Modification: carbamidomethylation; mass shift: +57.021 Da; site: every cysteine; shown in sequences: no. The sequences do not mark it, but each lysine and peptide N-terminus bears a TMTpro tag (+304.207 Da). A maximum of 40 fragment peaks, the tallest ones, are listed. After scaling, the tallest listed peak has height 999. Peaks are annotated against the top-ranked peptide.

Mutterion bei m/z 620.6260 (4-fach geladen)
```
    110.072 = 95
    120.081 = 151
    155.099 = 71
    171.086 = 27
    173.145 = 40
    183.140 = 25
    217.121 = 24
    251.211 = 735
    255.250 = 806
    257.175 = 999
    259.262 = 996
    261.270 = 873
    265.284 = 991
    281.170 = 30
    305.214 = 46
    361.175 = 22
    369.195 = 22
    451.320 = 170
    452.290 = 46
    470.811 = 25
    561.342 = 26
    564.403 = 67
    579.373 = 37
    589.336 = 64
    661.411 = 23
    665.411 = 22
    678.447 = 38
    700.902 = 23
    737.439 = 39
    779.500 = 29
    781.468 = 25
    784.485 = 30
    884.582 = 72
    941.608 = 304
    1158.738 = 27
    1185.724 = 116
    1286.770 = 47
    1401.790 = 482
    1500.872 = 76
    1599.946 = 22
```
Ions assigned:
m/z 120.081: imm. F
m/z 305.214: intact tag
m/z 451.320: y1
m/z 452.290: b1
m/z 564.403: y2
m/z 661.411: y3-NH3
m/z 678.447: y3
m/z 779.500: y4
m/z 884.582: b2
m/z 941.608: b3
m/z 1185.724: b5
m/z 1286.770: b6
m/z 1401.790: b7
m/z 1500.872: b8
m/z 1599.946: b9
Best match: FKGPFTDVVTTNLK 99%
Mods: only the fixed ones | Molecular formula: C97[13C]21H190N20[15N]6O30 | Error: +3.3 ppm | Bonds covered: 12 of 13 | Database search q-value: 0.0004 | Precursor neutral mass: 2478.475 Da

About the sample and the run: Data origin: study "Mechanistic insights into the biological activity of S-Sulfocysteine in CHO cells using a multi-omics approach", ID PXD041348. The sample is from Cricetulus griseus. Conditions of this sample: run type: fraction series; strain: CHO-K1 GS; material: cells; extract: tryptic peptides, high pH reversed-phase fraction; fraction: fraction 4. The proteins underwent trypsin digestion. MS/MS acquired on timsTOF Pro.